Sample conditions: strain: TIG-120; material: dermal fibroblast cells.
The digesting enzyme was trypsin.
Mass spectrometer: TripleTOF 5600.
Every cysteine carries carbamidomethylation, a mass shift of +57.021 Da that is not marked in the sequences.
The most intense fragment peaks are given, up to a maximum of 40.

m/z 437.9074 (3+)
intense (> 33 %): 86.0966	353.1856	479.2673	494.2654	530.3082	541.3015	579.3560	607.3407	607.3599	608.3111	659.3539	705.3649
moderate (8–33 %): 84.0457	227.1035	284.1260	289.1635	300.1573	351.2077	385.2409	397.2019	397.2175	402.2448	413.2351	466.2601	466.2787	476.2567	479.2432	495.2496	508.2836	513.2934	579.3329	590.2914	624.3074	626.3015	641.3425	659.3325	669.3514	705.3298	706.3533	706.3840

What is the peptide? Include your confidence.
LPEGPLPEGAGFK
Match probability: 0.99
Close rivals: nothing close

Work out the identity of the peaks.
84.0457 → Imm-E-H2O
86.0966 → Imm-L/I
227.1035 → PE internal
284.1260 → PEG internal
351.2077 → y3
353.1856 → y7++
397.2175 → b4
466.2787 → a5
476.2567 → b5-H2O
479.2673 → y5
494.2654 → b5
608.3111 → y6
705.3649 → y7